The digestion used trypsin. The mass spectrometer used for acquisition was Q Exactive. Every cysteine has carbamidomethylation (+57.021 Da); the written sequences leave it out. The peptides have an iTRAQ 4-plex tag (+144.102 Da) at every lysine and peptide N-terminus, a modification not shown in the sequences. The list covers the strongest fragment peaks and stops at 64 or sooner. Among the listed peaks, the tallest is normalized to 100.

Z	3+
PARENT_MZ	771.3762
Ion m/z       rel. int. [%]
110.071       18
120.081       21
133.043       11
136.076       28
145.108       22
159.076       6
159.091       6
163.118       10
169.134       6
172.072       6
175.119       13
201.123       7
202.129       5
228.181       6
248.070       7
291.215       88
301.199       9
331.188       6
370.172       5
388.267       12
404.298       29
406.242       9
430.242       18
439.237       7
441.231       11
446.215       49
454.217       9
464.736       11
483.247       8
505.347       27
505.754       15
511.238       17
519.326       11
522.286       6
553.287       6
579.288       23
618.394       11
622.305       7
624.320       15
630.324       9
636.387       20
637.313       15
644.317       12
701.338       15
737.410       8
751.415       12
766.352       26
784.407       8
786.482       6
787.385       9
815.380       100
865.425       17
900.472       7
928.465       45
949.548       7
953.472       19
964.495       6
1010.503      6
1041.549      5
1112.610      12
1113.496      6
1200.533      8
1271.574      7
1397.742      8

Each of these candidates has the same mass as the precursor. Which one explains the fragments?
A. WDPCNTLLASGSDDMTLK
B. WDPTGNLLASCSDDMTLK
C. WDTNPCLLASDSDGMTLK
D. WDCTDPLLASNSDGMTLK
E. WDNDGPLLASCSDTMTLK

B

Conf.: 99%
Fragment matches:
m/z 133.043: imm. C(cam)
m/z 145.108: cleaved tag
m/z 159.076: int. TG
m/z 159.091: imm. W
m/z 172.072: int. GN
m/z 248.070: int. SC
m/z 291.215: y1
m/z 331.188: b1
m/z 370.172: int. PTGN
m/z 404.298: y2
m/z 446.215: b2
m/z 505.347: y3
m/z 636.387: y4
m/z 644.317: b4
m/z 701.338: b5
m/z 751.415: y5
m/z 787.385: a6
m/z 815.380: b6
m/z 900.472: a7
m/z 928.465: b7
m/z 953.472: y7
m/z 1041.549: b8
m/z 1113.496: y8
m/z 1200.533: y9
m/z 1271.574: y10